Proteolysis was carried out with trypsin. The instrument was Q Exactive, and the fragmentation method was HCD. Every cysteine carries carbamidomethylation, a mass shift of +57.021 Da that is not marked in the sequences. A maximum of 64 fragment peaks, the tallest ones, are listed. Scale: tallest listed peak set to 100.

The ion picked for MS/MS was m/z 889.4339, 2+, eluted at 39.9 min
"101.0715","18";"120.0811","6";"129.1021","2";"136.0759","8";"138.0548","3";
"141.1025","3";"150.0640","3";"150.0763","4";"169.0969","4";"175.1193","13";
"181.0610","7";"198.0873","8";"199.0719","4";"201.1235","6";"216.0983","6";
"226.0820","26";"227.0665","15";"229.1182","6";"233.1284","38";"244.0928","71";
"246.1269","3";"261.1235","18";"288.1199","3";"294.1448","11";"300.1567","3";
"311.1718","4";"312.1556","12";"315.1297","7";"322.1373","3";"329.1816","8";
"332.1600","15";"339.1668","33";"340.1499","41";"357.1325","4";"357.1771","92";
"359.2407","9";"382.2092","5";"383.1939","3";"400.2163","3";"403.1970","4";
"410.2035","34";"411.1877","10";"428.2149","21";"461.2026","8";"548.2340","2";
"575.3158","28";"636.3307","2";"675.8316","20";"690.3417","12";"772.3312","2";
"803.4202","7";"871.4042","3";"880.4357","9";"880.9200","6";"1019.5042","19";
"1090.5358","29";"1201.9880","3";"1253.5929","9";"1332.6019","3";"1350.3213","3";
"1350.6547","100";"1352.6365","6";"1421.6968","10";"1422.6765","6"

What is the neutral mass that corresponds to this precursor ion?
Applying (m/z − 1.00728) × 2 yields 1776.853 Da.

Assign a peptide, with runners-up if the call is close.
QDLAPYAESLDSEALR, 99%

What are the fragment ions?
y1 at 175.1193, y3 at 359.2407, y5 at 575.3158, y6 at 690.3417, y7 at 803.4202, y9 at 1019.5042, y10 at 1090.5358, y11 at 1253.5929, y12 at 1350.6547, y12^2 at 675.8316, y13 at 1421.6968, b2 at 244.0928, b3 at 357.1771, b4 at 428.2149, b2-18 at 226.0820, b2-17 at 227.0665, b3-18 at 339.1668, b3-17 at 340.1499, b4-18 at 410.2035, b4-17 at 411.1877, a1 at 101.0715, a2 at 216.0983, a3 at 329.1816, a4 at 400.2163, p-18^2 at 880.4357, p-17^2 at 880.9200, internal AP-28 at 141.1025, internal AP at 169.0969, internal SL at 201.1235, internal DL at 229.1182, internal PY-28 at 233.1284, internal PY at 261.1235, internal AES at 288.1199, internal DLA at 300.1567, internal APY at 332.1600, internal APYA at 403.1970, internal PYAE at 461.2026, internal PYAES at 548.2340, imm. Y at 136.0759

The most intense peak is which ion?
At m/z 1350.6547 the ion is y12, which denotes the last 12 residues (PYAESLDSEALR), charge 1+.

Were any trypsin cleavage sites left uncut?
No.

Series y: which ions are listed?
y1, y3, y5, y6, y7, y9, y10, y11, y12 and y13.